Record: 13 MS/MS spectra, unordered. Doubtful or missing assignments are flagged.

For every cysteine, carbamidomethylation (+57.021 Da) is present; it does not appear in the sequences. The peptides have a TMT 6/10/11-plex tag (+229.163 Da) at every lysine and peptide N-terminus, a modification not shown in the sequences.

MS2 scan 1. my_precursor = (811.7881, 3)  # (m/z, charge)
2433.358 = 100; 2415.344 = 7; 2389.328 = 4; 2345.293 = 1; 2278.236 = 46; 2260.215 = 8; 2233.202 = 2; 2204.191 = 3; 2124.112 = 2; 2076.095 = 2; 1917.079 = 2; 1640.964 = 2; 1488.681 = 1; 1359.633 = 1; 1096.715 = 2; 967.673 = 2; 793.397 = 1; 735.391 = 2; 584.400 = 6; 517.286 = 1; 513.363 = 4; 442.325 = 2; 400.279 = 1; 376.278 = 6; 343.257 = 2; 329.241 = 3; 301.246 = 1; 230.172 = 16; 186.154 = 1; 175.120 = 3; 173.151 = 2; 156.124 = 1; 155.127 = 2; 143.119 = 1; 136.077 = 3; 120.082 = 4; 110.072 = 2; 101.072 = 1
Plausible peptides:
  GTEFENSTLEEIVKK + a sodium ion in place of a proton (+21.982 Da) (site open): low, 40%
Marked peaks: {"imm F": 120.082, "cleaved tag": 230.172, "y1": 376.278, "b3": 517.286, "b5": 793.397, "b10": 1359.633, "b11": 1488.681, "y10": 1640.964, "y12": 1917.079, "prec": 2433.358}

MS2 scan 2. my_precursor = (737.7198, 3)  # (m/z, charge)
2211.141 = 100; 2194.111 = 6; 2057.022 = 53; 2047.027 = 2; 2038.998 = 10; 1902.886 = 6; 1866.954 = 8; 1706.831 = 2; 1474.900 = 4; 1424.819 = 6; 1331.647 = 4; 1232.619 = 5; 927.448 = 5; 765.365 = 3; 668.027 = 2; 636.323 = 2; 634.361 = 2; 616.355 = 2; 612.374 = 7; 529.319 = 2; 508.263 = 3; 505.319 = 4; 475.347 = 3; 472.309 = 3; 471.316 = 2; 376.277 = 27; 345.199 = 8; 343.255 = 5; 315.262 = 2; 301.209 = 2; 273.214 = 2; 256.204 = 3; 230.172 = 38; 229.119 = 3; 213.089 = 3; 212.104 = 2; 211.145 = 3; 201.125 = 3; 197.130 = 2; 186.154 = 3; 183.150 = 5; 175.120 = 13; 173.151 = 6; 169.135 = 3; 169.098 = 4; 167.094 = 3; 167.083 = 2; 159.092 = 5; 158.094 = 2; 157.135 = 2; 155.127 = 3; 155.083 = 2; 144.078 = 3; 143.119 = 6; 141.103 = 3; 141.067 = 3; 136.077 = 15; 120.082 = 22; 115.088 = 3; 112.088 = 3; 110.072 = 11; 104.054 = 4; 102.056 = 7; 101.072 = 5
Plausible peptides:
  DYQEVINFAFVEEK plus a sodium ion in place of a proton (+21.982 Da), site not determined: fairly high, 90%
From protein: Phenylalanine--tRNA ligase beta subunit (pheT, Q0KBY8); Location: 515-528
Marked peaks: {"imm Q": 101.072, "imm E": 102.056, "imm F": 120.082, "imm Y": 136.077, "cleaved tag": 230.172, "b1": 345.199, "y1": 376.277, "y2": 505.319, "b2": 508.263, "y3-H2O": 616.355, "y3": 634.361, "b3": 636.323, "b9": 1331.647, "b12": 1706.831, "y13": 1866.954, "prec": 2211.141}

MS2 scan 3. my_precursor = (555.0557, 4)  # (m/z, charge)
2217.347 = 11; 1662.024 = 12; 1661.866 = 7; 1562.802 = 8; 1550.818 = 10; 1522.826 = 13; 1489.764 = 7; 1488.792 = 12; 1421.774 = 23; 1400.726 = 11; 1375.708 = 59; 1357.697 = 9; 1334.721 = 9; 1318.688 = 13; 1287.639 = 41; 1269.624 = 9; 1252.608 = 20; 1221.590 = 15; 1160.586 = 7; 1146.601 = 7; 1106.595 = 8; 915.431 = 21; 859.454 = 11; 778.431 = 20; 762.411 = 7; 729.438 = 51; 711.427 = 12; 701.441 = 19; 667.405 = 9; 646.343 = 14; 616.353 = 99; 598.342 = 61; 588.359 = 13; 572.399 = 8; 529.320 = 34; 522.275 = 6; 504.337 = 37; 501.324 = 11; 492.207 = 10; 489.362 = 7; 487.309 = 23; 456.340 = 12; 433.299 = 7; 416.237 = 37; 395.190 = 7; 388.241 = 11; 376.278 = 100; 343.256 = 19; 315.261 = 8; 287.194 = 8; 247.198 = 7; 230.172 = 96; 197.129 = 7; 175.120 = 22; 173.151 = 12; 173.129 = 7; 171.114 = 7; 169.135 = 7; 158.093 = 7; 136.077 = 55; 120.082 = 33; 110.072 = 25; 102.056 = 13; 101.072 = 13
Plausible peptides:
  GELSLIGATTLNEYQK with a sodium ion in place of a proton (+21.982 Da); the site is not settled: fairly high, 90%
From protein: ATP-dependent Clp protease ATP-binding subunit (clpC2, Q0K1F3); Location: 394-409
Marked peaks: {"imm Q": 101.072, "imm E": 102.056, "imm Y": 136.077, "int. IG": 171.114, "cleaved tag": 230.172, "b1": 287.194, "y1": 376.278, "a2": 388.241, "b2": 416.237, "y2-NH3": 487.309, "a3": 501.324, "y2": 504.337, "b3": 529.320, "a4": 588.359, "b4-H2O": 598.342, "b4": 616.353, "y3": 667.405, "a5": 701.441, "b5-H2O": 711.427, "b5": 729.438, "y7": 1146.601, "y9": 1318.688, "y10-H2O": 1357.697, "y10": 1375.708, "y11": 1488.792, "a13": 1522.826, "b13": 1550.818}

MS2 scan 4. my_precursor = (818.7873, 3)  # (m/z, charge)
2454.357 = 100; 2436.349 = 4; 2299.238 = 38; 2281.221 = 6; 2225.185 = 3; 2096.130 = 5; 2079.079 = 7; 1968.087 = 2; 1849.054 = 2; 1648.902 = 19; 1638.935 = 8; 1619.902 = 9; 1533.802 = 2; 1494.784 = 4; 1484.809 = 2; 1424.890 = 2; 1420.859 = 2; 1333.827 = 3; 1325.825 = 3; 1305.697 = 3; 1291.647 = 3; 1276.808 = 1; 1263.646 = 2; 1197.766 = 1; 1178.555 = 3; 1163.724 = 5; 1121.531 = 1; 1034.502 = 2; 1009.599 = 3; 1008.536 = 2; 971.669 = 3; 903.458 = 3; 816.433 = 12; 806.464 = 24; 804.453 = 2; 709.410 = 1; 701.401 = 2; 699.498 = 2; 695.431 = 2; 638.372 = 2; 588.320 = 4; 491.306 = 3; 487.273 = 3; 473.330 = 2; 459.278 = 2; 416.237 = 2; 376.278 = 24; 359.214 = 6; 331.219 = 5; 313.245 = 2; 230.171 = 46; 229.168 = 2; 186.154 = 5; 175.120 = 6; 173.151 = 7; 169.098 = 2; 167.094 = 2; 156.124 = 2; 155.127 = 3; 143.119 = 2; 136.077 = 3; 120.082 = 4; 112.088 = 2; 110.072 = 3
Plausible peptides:
  Q[Deamidated]GATLDSMSGLKPAFDK: high, 99%
Share of listed intensity explained: 70%; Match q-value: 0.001; From protein: Acetyl-CoA acetyltransferase (phaA, P14611); Location: 222-238
Marked peaks: {"imm F": 120.082, "cleaved tag": 230.171, "a1": 331.219, "b1": 359.214, "y1": 376.278, "b2": 416.237, "a3": 459.278, "b3": 487.273, "y2": 491.306, "b4": 588.320, "y3": 638.372, "b5": 701.401, "y4": 709.410, "y5": 806.464, "b6": 816.433, "b7": 903.458, "b8": 1034.502, "b9": 1121.531, "y6": 1163.724, "b10": 1178.555, "a11": 1263.646, "y7": 1276.808, "b11": 1291.647, "y8": 1333.827, "y9": 1420.859, "y11": 1638.935, "b12": 1648.902, "y13-H2O": 1849.054, "y14": 1968.087, "b16": 2079.079, "y16": 2096.130, "prec": 2454.357}

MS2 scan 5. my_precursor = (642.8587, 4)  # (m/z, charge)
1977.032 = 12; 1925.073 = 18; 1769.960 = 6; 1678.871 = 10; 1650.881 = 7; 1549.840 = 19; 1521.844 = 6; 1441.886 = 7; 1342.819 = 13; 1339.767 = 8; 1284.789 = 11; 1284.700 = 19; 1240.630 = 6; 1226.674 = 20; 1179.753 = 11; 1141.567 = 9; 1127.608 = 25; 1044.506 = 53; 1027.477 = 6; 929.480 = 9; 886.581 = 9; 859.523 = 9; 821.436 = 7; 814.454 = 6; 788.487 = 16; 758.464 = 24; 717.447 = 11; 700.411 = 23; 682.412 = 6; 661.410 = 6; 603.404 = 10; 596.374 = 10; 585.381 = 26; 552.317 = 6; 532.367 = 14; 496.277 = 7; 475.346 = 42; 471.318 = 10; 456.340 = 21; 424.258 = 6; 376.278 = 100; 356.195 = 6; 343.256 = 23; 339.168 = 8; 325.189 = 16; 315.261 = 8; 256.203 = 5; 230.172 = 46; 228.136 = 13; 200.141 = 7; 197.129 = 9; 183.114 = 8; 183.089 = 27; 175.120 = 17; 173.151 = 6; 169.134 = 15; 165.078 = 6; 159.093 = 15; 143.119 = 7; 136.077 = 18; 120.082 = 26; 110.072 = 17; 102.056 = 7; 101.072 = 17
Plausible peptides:
  LLEDNDDPVQVQLAANQVK isolated at M+1: high, 99%
Share of listed intensity explained: 50%; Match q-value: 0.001; From protein: Beta sliding clamp (dnaN, Q0KFR7); Location: 211-229
Marked peaks: {"imm Q": 101.072, "imm E": 102.056, "cleaved tag": 230.172, "a1": 315.261, "int. PVQ": 325.189, "b1": 343.256, "int. QVQ": 356.195, "y1": 376.278, "int. PVQV": 424.258, "b2": 456.340, "y2": 475.346, "int. PVQVQ": 552.317, "b3": 585.381, "y3": 603.404, "b4": 700.411, "y4": 717.447, "y5": 788.487, "b5": 814.454, "y6": 859.523, "b6": 929.480, "b7-NH3": 1027.477, "b7": 1044.506, "b8": 1141.567, "b9": 1240.630}

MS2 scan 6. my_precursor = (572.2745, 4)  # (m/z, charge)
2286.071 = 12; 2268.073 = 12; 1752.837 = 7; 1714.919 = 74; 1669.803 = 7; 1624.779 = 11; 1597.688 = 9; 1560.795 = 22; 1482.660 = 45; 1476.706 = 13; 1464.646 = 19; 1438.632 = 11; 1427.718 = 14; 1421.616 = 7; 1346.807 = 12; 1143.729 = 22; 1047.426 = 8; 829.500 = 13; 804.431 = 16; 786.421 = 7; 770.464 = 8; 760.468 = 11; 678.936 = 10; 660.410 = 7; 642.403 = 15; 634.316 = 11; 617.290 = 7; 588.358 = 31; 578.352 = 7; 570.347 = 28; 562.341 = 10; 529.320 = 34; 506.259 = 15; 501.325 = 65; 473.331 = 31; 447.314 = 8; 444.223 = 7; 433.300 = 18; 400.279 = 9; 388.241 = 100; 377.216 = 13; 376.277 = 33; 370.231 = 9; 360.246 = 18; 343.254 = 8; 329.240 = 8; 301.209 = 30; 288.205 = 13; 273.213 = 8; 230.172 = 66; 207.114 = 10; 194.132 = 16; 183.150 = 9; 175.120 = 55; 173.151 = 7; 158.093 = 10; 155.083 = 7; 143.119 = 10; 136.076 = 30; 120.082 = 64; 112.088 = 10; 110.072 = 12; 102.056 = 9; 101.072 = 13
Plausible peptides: unassigned

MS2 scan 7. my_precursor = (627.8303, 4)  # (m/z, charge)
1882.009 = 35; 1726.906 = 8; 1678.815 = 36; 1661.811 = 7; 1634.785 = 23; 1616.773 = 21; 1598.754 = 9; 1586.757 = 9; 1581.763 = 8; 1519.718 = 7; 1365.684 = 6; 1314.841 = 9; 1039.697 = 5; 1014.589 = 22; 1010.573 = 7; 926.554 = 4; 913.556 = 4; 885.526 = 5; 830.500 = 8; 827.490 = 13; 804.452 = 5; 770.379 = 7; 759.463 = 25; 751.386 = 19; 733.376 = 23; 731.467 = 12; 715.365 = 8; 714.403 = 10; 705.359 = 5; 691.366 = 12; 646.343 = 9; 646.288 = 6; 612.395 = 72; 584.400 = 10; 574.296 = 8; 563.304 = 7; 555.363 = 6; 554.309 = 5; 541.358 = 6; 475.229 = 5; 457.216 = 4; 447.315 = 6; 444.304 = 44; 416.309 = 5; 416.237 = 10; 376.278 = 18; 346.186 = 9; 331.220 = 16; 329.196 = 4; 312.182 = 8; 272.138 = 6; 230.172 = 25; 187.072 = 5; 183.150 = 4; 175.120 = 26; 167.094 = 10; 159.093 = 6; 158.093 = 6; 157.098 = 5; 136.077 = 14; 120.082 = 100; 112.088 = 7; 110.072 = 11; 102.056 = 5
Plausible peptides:
  TIPAFAPGDTVVVSVNVVEGNR plus a calcium ion in place of two protons (+37.947 Da), site not determined: fairly high, 90%
From protein: Large ribosomal subunit protein bL19 (rplS, Q0KD78); Location: 20-41
Marked peaks: {"imm E": 102.056, "imm R-NH3": 112.088, "imm F": 120.082, "y1-NH3": 158.093, "y1": 175.120, "int. EG": 187.072, "cleaved tag": 230.172, "y2-NH3": 272.138, "b1": 331.220, "y3": 346.186, "a2": 416.309, "b2": 444.304, "y4-H2O": 457.216, "y4": 475.229, "b3": 541.358, "y5": 574.296, "a4": 584.400, "b4": 612.395, "a5": 731.467, "b5": 759.463, "y7-NH3": 770.379, "b6": 830.500, "y15": 1581.763, "y16": 1678.815}

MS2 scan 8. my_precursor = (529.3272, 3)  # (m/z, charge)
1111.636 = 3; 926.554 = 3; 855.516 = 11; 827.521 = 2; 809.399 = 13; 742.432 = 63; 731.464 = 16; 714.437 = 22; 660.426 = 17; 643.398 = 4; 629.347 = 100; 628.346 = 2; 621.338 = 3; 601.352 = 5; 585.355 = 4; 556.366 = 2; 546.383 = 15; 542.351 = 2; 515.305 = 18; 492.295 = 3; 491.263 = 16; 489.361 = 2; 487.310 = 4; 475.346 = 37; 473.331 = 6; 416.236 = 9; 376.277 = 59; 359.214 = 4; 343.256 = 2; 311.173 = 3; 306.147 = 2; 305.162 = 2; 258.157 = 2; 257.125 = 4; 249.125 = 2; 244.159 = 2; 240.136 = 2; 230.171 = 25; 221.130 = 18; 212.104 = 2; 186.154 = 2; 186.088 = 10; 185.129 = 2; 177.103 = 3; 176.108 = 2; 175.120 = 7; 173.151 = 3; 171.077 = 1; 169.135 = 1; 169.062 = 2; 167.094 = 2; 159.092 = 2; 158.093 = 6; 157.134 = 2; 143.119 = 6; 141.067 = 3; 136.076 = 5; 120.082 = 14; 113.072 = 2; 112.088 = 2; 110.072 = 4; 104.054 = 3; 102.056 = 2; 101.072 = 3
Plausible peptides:
  EGVNILANAVK: high, 99%
Share of listed intensity explained: 74%; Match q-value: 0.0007; From protein: Chaperonin GroEL (groEL, Q0KDR7); Location: 18-28
Marked peaks: {"imm E": 102.056, "int. LA-CO": 157.134, "int. AN-CO": 158.093, "int. LA": 185.129, "int. AN": 186.088, "cleaved tag": 230.171, "int. ANA": 257.125, "b1": 359.214, "y1": 376.277, "b2": 416.236, "y2": 475.346, "a3": 487.310, "b3": 515.305, "y3": 546.383, "a4": 601.352, "b4": 629.347, "y4-NH3": 643.398, "y4": 660.426, "y5-NH3": 714.437, "y5": 731.464, "b5": 742.432, "y6-NH3": 827.521, "b6": 855.516, "b7": 926.554, "b9": 1111.636}

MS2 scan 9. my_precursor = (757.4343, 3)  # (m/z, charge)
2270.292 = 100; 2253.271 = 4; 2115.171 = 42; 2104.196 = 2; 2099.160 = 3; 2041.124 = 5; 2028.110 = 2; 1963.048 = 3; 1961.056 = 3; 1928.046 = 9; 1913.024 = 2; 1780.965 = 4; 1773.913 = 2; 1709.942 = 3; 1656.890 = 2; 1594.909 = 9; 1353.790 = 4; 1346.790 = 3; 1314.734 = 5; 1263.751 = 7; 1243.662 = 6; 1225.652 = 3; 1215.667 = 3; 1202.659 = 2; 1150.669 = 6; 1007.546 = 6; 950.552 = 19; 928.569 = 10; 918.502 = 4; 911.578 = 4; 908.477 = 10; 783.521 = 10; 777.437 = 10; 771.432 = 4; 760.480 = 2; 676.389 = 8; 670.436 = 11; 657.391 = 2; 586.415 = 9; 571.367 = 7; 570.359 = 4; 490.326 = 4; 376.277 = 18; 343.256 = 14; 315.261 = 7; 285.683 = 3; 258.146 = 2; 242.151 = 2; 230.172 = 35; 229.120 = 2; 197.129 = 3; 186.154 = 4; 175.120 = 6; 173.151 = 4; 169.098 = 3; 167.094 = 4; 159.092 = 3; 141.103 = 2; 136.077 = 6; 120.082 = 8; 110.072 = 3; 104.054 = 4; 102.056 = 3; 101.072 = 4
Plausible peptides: none found

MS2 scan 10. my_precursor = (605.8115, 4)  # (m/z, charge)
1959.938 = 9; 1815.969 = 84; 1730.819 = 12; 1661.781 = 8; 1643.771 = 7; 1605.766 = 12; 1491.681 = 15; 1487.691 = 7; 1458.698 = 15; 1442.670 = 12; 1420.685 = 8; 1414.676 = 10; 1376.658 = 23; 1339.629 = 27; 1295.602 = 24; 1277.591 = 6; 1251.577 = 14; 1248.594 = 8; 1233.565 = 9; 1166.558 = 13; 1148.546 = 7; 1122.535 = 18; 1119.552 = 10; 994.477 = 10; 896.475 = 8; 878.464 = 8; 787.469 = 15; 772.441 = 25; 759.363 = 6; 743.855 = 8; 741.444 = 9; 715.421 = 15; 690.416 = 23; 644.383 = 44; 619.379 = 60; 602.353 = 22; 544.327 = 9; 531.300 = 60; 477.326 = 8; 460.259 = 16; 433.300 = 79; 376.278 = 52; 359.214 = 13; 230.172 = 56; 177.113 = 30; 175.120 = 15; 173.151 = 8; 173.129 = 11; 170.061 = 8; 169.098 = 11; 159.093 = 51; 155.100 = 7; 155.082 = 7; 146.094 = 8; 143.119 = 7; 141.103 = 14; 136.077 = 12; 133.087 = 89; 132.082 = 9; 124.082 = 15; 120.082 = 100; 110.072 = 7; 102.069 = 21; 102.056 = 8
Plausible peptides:
  ETALAGIDATEFFPAWGK with a calcium ion in place of two protons (+37.947 Da) (unlocalised): fairly high, 90%
From protein: Isoleucine--tRNA ligase (ileS, Q0K7A0); Location: 457-474
Marked peaks: {"imm E": 102.056, "imm F": 120.082, "int. PA-CO": 141.103, "imm W": 159.093, "int. PA": 169.098, "cleaved tag": 230.172, "b1": 359.214, "y1": 376.278, "y2": 433.300, "b2": 460.259, "b3": 531.300, "y3-NH3": 602.353, "y3": 619.379, "b4": 644.383, "y4": 690.416, "b5": 715.421, "b6": 772.441, "y5": 787.469, "y8": 1248.594, "b11": 1339.629, "y10": 1420.685, "b14": 1730.819}

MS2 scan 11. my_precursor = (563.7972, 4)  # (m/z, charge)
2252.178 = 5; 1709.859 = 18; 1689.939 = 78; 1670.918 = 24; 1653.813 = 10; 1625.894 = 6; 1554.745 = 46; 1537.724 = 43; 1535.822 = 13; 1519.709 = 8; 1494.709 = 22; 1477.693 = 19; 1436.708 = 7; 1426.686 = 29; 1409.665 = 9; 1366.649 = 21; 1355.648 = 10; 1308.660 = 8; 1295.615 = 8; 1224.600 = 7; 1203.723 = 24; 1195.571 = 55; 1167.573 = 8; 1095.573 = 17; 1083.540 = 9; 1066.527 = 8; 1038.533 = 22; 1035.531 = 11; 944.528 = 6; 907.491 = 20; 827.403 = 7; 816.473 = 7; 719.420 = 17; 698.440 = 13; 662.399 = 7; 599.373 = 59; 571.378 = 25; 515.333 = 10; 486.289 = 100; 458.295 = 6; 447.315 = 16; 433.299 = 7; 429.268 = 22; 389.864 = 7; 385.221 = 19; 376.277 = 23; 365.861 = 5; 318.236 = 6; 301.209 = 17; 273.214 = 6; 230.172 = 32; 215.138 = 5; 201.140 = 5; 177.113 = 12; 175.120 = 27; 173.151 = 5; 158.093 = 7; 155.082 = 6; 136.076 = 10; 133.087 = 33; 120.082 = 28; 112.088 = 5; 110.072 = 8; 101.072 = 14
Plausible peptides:
  AQGLVQAMEIAGPGFINLR with a calcium ion in place of two protons (+37.947 Da) (unlocalised): fairly high, 90%
From protein: Arginine--tRNA ligase (argS, Q0KFB0); Location: 76-94
Marked peaks: {"imm Q": 101.072, "imm R-NH3": 112.088, "imm F": 120.082, "int. GP": 155.082, "y1-NH3": 158.093, "y1": 175.120, "cleaved tag": 230.172, "a1": 273.214, "b1": 301.209, "y3-NH3": 385.221, "b2": 429.268, "a3": 458.295, "b3": 486.289, "y4": 515.333, "a4": 571.378, "b4": 599.373, "y5": 662.399, "b5": 698.440, "y6": 719.420, "y7": 816.473, "y15(2+)": 827.403, "y9": 944.528, "a9": 1167.573, "b9": 1195.571, "y11": 1224.600, "b10": 1308.660, "y12": 1355.648, "y13-NH3": 1409.665, "y13": 1426.686, "b12": 1436.708, "y14-NH3": 1537.724, "y14": 1554.745, "y15": 1653.813, "prec": 2252.178}

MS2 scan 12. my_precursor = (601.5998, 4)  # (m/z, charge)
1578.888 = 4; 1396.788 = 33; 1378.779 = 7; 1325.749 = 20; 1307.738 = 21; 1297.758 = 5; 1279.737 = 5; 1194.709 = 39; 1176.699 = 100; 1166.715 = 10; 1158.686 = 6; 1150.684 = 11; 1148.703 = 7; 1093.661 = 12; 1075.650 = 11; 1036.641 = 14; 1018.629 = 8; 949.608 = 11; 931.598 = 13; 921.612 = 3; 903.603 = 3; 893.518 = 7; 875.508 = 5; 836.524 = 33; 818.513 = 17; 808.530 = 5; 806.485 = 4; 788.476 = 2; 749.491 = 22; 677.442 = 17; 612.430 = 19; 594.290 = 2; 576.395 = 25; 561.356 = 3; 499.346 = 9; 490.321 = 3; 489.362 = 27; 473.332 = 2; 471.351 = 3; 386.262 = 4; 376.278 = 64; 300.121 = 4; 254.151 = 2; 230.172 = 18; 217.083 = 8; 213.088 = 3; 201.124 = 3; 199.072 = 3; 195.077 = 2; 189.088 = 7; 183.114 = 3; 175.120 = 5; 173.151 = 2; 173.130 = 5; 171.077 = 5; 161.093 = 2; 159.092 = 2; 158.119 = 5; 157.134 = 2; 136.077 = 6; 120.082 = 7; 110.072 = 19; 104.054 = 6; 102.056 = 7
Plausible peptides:
  VGILHSLSGTMAISETSLK isolated at M+1: high, 99%
Share of listed intensity explained: 89%; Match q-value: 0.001
Marked peaks: {"imm E": 102.056, "imm M": 104.054, "imm H": 110.072, "int. TS-CO": 161.093, "int. TS-H2O": 171.077, "int. SL-CO": 173.130, "int. SL-H2O": 183.114, "int. TS": 189.088, "int. SE-H2O": 199.072, "int. SL": 201.124, "int. SE": 217.083, "cleaved tag": 230.172, "y1": 376.278, "b2": 386.262, "a3": 471.351, "y2": 489.362, "b3": 499.346, "y3": 576.395, "b4": 612.430, "y4": 677.442, "b5": 749.491, "y5-H2O": 788.476, "y5": 806.485, "a6": 808.530, "b6-H2O": 818.513, "b6": 836.524, "y6-H2O": 875.508, "y6": 893.518, "a7": 921.612, "b7-H2O": 931.598, "b7": 949.608, "b8-H2O": 1018.629, "b8": 1036.641, "b9-H2O": 1075.650, "b9": 1093.661, "a10": 1166.715, "b10-H2O": 1176.699, "b10": 1194.709, "a11": 1297.758, "b11-H2O": 1307.738, "b11": 1325.749, "b12-H2O": 1378.779, "b12": 1396.788, "b14-H2O": 1578.888}

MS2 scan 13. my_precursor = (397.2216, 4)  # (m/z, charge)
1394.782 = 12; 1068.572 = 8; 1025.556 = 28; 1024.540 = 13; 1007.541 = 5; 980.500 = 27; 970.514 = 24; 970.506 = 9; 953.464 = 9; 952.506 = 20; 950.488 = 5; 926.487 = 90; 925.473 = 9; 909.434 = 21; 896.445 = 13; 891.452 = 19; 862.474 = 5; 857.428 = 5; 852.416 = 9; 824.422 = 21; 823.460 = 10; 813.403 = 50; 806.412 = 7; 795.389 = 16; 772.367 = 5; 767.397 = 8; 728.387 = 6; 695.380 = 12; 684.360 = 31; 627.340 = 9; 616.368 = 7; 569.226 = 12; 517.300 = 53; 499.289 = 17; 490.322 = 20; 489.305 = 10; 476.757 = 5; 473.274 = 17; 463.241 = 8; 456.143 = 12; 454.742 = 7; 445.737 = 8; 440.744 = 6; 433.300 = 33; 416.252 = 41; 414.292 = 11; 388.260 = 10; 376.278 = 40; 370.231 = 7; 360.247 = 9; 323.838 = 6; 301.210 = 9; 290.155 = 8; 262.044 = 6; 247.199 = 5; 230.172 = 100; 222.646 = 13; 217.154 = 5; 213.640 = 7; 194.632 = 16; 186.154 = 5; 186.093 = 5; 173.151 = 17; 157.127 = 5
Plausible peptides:
  WTVLETVGGK + a calcium ion in place of two protons (+37.947 Da) (site open): fairly high, 90%
From protein: ABC-type transporter, periplasmic component: HAAT family (H16_A3630, Q0K5N4); Location: 374-383
Marked peaks: {"y2(2+)": 217.154, "cleaved tag": 230.172, "y1": 376.278, "a1": 388.260, "b1": 416.252, "y2": 433.300, "y7-H2O(2+)": 476.757, "a2": 489.305, "y3": 490.322, "b2-H2O": 499.289, "b2": 517.300, "b3": 616.368, "y6": 857.428, "b5": 896.445, "y7-H2O": 952.506, "y7": 970.506}

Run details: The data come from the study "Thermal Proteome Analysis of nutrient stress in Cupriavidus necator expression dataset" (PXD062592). The sample analysed here came from Cupriavidus necator H16. Protein digestion was performed with trypsin. Spectra were acquired on Q Exactive. Fragment peaks have been charge-reduced to 1+ wherever their charge could be determined.